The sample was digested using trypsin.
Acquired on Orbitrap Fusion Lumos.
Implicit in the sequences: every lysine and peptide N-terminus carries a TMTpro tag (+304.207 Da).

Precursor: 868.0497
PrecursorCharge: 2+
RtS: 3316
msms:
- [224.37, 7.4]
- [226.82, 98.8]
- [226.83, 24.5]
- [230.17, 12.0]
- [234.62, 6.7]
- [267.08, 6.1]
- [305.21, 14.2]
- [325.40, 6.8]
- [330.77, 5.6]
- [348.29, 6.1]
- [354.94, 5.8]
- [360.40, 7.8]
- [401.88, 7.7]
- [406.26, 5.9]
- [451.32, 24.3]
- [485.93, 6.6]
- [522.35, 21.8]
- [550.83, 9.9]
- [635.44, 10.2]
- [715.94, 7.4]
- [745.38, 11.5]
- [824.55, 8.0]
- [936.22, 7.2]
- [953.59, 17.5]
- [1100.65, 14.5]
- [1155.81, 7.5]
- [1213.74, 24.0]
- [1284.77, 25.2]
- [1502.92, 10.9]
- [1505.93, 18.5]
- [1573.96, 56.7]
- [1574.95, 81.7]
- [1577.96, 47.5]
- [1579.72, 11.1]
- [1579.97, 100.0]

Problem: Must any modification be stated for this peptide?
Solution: No, none to report.

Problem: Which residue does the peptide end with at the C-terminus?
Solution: Lysine, symbol K.

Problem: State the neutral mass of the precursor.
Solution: 1734.085 Da, i.e. (m/z − 1.00728) × 2.

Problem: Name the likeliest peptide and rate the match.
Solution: SKEFIAK (confidence 95%)

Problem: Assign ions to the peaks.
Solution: 451.32 [y1], 522.35 [y2], 635.44 [y3], 824.55 [b2], 953.59 [b3], 1100.65 [b4], 550.83 [b4²⁺], 1213.74 [b5], 1284.77 [b6], 305.21 [cleaved tag]

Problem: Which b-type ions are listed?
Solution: b2, b3, b4, b5 and b6.

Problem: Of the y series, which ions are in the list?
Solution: y1, y2 and y3.

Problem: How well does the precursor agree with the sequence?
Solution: Since the calculated m/z is 868.0503, the error works out to -0.7 ppm.